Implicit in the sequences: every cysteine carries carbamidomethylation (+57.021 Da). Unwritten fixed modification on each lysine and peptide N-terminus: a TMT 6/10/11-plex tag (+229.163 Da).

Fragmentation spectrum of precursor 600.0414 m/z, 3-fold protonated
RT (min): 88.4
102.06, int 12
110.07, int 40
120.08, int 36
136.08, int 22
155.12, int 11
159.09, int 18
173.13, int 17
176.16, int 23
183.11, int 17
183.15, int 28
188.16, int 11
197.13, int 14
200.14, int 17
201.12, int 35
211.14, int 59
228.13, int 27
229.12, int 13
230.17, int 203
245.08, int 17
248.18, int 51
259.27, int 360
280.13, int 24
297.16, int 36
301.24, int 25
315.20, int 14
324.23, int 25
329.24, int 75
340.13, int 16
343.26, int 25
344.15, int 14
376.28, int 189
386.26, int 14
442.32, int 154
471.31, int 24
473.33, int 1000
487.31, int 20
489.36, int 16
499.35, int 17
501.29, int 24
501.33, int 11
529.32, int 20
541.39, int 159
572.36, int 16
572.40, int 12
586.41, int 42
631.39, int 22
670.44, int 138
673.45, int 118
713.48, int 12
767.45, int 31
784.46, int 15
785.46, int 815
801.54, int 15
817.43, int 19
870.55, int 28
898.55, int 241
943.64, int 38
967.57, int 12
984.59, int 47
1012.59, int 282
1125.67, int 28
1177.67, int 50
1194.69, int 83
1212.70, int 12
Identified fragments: 376.28: y(1) +K | 473.33: y(2) +P | 586.41: y(3) +I | 673.45: y(4) +S | 329.24: b(1) +V | 442.32: b(2) +I | 541.39: b(3) +V | 670.44: b(4) +E | 785.46: b(5) +D | 898.55: b(6) +L | 1012.59: b(7) +N | 1125.67: b(8) +I | 1212.70: b(9) +S | 767.45: b(5)-H2O | 1194.69: b(9)-H2O | 301.24: a(1) | 870.55: a(6) | 984.59: a(7) | 173.13: int(IS-CO) | 183.11: int(IS-H2O) | 183.15: int(IP-CO) | 200.14: int(LN-CO) | 201.12: int(IS) | 211.14: int(IP) | 228.13: int(LN) | 229.12: int(VE) | 245.08: int(ED) | 344.15: int(VED) | 102.06: imm(E) | 230.17: whole tag
Candidate: VIVEDLNISIPK (confident)
Modified residues: only the fixed ones
Molecular formula: C77[13C]8H146N16[15N]2O23
Calculated monoisotopic mass: 1797.1017 Da
Matched intensity: 78%
Bond coverage: 11 of 11
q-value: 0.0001
Source protein: Iron(3+)-hydroxamate import ATP-binding protein FhuC (fhuC, P49938)
Protein positions: 17-28
Organism: Bacillus subtilis
Observed mass: 1797.102 Da

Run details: Taxonomy: Bacillus subtilis PY79. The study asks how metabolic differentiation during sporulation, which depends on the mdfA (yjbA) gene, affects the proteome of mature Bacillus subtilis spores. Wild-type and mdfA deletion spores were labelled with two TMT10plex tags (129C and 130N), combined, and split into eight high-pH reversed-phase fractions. Experimental condition: strain: PY79; material: mature spores; extract: high pH reversed-phase peptide fraction; fraction: 5. The digesting enzyme was trypsin. Instrument: Orbitrap Fusion.